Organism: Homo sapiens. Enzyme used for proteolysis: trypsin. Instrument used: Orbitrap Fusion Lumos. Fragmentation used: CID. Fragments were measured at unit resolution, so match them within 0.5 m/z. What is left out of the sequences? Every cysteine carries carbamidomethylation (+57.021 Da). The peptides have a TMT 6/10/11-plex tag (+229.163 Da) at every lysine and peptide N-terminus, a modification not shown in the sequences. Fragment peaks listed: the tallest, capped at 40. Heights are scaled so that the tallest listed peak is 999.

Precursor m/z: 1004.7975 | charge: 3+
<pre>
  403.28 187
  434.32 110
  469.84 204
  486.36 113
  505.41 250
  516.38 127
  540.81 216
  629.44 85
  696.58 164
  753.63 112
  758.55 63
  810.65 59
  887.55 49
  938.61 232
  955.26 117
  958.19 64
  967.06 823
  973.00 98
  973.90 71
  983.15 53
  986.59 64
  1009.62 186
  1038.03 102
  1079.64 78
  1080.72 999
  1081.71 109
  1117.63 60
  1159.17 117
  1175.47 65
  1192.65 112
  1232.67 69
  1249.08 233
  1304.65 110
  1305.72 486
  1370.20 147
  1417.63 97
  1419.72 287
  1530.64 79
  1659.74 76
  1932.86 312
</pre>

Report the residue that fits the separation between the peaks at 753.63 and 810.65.
With a residue mass of 57.02, glycine (G) matches the gap of 57.02.

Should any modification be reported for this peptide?
Nope.

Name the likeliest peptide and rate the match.
AAGGPLGGGAAAPEDDDEDDDEELLEVR
Match confidence: almost certain

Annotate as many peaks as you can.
{"y3": 403.28, "y4": 516.38, "y5": 629.44, "y6": 758.55, "y7": 887.55, "y9": 1117.63, "y10": 1232.67, "y16": 1932.86, "y16 2+": 967.06, "y18 2+": 1038.03, "y22 2+": 1159.17, "b4": 486.36, "b6": 696.58, "b7": 753.63, "b8": 810.65, "b9 2+": 434.32, "b10": 938.61, "b10 2+": 469.84, "b11": 1009.62, "b11 2+": 505.41, "b12": 1080.72, "b12 2+": 540.81, "b23 2+": 1192.65, "b24 2+": 1249.08, "b25 2+": 1305.72, "b26 2+": 1370.20, "b27 2+": 1419.72, "y16-H2O 2+": 958.19, "b12 iso1": 1081.71}